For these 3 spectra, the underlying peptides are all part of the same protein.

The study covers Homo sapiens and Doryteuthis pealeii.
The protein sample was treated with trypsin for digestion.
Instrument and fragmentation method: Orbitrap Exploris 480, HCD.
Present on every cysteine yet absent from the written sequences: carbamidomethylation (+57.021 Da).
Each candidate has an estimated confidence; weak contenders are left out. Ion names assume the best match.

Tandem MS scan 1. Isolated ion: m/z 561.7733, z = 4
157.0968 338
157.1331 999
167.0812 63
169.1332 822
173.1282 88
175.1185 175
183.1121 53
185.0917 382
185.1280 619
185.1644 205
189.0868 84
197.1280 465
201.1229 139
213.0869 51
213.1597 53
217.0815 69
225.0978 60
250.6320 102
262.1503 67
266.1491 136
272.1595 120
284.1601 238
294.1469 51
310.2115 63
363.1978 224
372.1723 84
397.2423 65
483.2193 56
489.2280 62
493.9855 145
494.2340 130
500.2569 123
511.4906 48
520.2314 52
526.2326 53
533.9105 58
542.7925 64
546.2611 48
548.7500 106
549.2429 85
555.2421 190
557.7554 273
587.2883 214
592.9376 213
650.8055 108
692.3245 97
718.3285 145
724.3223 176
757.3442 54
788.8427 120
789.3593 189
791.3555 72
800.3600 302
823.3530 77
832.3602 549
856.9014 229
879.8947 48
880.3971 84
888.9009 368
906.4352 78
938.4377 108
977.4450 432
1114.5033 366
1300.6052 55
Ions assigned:
| m/z | ion |
|---|---|
| 175.12 | y1 |
| 262.15 | y2 |
| 363.20 | y3 |
| 500.26 | y4 |
| 250.63 | y4++ |
| 587.29 | y5 |
| 294.15 | y5++ |
| 718.33 | y6 |
| 789.36 | y7 |
| 977.45 | y9 |
| 489.23 | y9++ |
| 1114.50 | y10 |
| 557.76 | y10++ |
| 372.17 | y10+++ |
| 1300.61 | y12 |
| 650.81 | y12++ |
| 724.32 | y13++ |
| 483.22 | y13+++ |
| 788.84 | y14++ |
| 526.23 | y14+++ |
| 832.36 | y15++ |
| 555.24 | y15+++ |
| 888.90 | y16++ |
| 592.94 | y16+++ |
| 938.44 | y17++ |
| 493.99 | y18++++ |
| 185.13 | b2 |
| 272.16 | b3 |
| 548.75 | y10-H2O++ |
| 549.24 | y10-NH3++ |
| 692.32 | y13-CH4SO++ |
| 800.36 | y15-CH4SO++ |
| 823.35 | y15-H2O++ |
| 856.90 | y16-CH4SO++ |
| 879.89 | y16-H2O++ |
| 880.40 | y16-NH3++ |
| 906.44 | y17-CH4SO++ |
| 157.13 | a2 |
| 157.10 | int SP-CO |
| 167.08 | int SP-H2O |
| 169.13 | int PV-CO |
| 173.13 | int LS-CO |
| 183.11 | int LS-H2O |
| 185.09 | int SP |
| 185.16 | int VL-CO |
| 189.09 | int ST |
| 197.13 | int PV |
| 201.12 | int LS |
| 213.16 | int VL |
| 217.08 | int SE |
| 225.10 | int HS |
| 266.15 | int SPV-H2O |
| 284.16 | int SPV |
| 310.21 | int PVL |
| 397.24 | int LSPV |
| 494.23 | y18++++ 13C |
Proposed sequence: ALSPVLSEM[Oxidation]SVHSTAMSHTSR - confident

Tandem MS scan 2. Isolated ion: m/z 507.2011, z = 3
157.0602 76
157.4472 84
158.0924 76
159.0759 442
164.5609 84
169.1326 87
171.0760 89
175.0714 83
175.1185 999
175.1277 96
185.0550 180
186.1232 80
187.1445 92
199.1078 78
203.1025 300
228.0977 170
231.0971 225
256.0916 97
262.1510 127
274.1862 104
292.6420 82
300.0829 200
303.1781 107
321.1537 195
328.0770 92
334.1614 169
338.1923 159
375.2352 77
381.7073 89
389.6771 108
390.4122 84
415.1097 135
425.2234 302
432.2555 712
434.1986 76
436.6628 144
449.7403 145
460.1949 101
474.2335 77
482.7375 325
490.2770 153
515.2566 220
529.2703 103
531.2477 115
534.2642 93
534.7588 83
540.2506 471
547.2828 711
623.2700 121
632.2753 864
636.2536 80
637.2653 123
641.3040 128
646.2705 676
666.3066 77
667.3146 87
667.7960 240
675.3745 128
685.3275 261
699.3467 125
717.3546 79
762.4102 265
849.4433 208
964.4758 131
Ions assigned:
| m/z | ion |
|---|---|
| 175.12 | y1 |
| 274.19 | y2 |
| 375.24 | y3 |
| 432.26 | y4 |
| 547.28 | y5 |
| 675.37 | y6 |
| 338.19 | y6++ |
| 762.41 | y7 |
| 381.71 | y7++ |
| 849.44 | y8 |
| 425.22 | y8++ |
| 964.48 | y9 |
| 482.74 | y9++ |
| 540.25 | y10++ |
| 159.08 | b2 |
| 158.09 | y1-NH3 |
| 529.27 | y5-H2O |
| 531.25 | y10-H2O++ |
| 632.28 | y12-H3PO4++ |
| 667.80 | y13-H3PO4++ |
| 228.10 | b3-H3PO4 |
| 157.06 | int SS-H2O |
| 175.07 | int SS |
Proposed sequence: SAS[Phospho]DDDSSKDGTVR - confident

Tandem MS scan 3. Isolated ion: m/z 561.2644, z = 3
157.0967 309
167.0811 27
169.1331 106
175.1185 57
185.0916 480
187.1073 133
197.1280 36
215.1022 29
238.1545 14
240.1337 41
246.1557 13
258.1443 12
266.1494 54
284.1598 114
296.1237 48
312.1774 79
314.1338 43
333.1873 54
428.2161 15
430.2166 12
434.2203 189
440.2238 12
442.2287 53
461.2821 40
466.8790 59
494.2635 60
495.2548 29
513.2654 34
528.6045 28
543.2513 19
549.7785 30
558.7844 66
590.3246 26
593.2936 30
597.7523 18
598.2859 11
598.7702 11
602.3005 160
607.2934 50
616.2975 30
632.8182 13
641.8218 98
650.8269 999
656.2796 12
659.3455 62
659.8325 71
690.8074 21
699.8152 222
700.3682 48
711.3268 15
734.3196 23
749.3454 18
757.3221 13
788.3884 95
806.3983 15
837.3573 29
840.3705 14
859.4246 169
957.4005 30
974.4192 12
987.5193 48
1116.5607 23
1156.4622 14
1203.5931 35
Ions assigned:
| m/z | ion |
|---|---|
| 175.12 | y1 |
| 246.16 | y2 |
| 333.19 | y3 |
| 461.28 | y4 |
| 590.32 | y5 |
| 757.32 | y6 |
| 957.40 | y8 |
| 543.25 | y9++ |
| 699.82 | y12++ |
| 466.88 | y12+++ |
| 749.35 | y13++ |
| 185.09 | b2 |
| 284.16 | b3 |
| 659.35 | y6-H3PO4 |
| 788.39 | y7-H3PO4 |
| 859.42 | y8-H3PO4 |
| 430.22 | y8-H3PO4++ |
| 987.52 | y9-H3PO4 |
| 494.26 | y9-H3PO4++ |
| 1116.56 | y10-H3PO4 |
| 558.78 | y10-H3PO4++ |
| 598.77 | y10-H2O++ |
| 1203.59 | y11-H3PO4 |
| 602.30 | y11-H3PO4++ |
| 650.83 | y12-H3PO4++ |
| 690.81 | y12-H2O++ |
| 167.08 | b2-H2O |
| 266.15 | b3-H2O |
| 157.10 | a2 |
| 528.60 | precursor-H3PO4+++ |
| 169.13 | int PV-CO |
| 197.13 | int PV |
| 240.13 | int EK-H2O |
| 258.14 | int EK |
| 296.12 | int PSE-H2O |
| 314.13 | int PSE |
| 442.23 | int PSEK |
| 513.27 | int PSEKA |
Proposed sequence: SPVPSEKAES[Phospho]EKSAR - confident

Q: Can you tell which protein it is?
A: Neurofilament protein (NF220, Q25388, Doryteuthis pealeii).

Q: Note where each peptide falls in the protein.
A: SASDDDSSKDGTVR (475-488), ALSPVLSEMSVHSTAMSHTSR (758-778), SPVPSEKAESEKSAR (921-935).

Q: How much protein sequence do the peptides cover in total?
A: They cover 50 of 1200 residues (4%).